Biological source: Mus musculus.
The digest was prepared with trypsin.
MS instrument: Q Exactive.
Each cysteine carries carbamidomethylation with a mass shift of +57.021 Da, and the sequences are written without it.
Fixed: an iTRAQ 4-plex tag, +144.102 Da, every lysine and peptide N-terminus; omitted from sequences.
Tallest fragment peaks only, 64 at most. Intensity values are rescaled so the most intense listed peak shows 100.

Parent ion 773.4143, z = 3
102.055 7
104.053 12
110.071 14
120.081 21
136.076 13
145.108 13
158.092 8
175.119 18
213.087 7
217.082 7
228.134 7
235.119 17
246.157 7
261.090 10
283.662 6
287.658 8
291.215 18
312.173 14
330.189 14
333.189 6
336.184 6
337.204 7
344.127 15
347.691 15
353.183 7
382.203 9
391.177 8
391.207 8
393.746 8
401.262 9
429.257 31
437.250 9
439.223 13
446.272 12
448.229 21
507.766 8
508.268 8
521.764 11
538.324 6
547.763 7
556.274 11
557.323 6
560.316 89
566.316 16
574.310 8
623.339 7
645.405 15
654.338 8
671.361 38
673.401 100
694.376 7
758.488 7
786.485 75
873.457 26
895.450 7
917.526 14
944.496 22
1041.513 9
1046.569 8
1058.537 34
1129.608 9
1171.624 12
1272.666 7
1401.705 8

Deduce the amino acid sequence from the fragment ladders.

For precursor m/z 773.4143 and charge 3+: neutral mass 2317.221 Da.

y series, C-terminal end first, starting from the mass of water plus a proton (19.018):
y1 175.119: +156.101 = R
y3 437.250: +262.131 = a gap that fits V + Y (order open)
y4 574.310: +137.060 = H
y5 671.361: +97.051 = P
y7 873.457: +202.096 = a gap that fits A + M, or T + T (order open)
y8 944.496: +71.039 = A
y9 1058.537: +114.041 = N
y10 1171.624: +113.087 = L/I
y11 1272.666: +101.042 = T
y12 1401.705: +129.039 = E
Last y ion to MH+: 916.52 = an unassigned stretch

b-ion ladder, read starting at the N-terminus, from a single proton (1.007):
b1 246.157: +245.150 = T with the terminal +144.10
b2 333.189: +87.032 = S
b3 446.272: +113.083 = L/I
b4 560.316: +114.044 = N
b5 673.401: +113.085 = L/I
b6 786.485: +113.084 = L/I
b7 917.526: +131.041 = M
b8 1046.569: +129.043 = E

So far the sequence reads TSLNLLMETLNA{202.096}PH{262.131}R, with masses in place of the unread parts. Read L as L or I.

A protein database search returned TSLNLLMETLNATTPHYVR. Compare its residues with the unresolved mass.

- TT: calculated 202.095, observed 202.096
- YV: calculated 262.132, observed 262.131
Peptide mass: 2317.222 Da (calculated).

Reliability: near certain
Fragment ions:
y1: 175.119
y3: 437.250
y4: 574.310
y4++: 287.658
y5: 671.361
y5++: 336.184
y7: 873.457
y8: 944.496
y9: 1058.537
y10: 1171.624
y11: 1272.666
y12: 1401.705
b1: 246.157
b2: 333.189
b3: 446.272
b4: 560.316
b5: 673.401
b6: 786.485
b7: 917.526
b8: 1046.569
y1-NH3: 158.092
y5-NH3: 654.338
y9-NH3: 1041.513
b9-H2O: 1129.608
a5: 645.405
a6: 758.488
internal-LN: 228.134
internal-PH: 235.119
internal-ME: 261.090
imm. E: 102.055
imm. M: 104.053
imm. H: 110.071
imm. Y: 136.076
intact tag: 145.108